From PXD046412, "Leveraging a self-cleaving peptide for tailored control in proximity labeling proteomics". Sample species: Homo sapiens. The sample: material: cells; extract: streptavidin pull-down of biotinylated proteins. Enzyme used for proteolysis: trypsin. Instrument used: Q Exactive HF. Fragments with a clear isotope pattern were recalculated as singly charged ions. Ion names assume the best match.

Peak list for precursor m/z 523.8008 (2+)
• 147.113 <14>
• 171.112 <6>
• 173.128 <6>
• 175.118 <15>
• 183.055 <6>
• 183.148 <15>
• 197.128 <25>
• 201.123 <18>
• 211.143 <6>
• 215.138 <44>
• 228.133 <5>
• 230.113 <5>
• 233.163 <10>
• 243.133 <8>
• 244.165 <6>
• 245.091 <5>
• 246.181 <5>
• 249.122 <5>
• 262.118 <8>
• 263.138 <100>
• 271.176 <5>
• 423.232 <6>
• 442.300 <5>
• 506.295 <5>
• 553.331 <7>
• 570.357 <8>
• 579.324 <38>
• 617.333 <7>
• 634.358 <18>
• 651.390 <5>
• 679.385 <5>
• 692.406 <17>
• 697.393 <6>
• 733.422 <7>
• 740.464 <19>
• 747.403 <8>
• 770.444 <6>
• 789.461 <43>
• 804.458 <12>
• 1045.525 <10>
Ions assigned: y1 at 147.113 | a2 at 215.138 | b2 at 243.133 | y2 at 246.181 | y4-CH4SO at 442.300 | y4 at 506.295 | y5-CH4SO at 570.357 | y5-NH3 at 617.333 | y5 at 634.358 | y6 at 733.422 | y7-CH4SO at 740.464 | y7 at 804.458
Match: EIAVQM(ox)LVK [0.99]
PTMs: oxidation on M6
Formula: C46H83N11O14S
Calculated mass: 1045.5842 Da
Share of listed intensity explained: 27%
Cleavages seen: 6 of 8
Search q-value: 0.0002
Species: Homo sapiens
Stretches of unproven order: E1-I2, M6-L7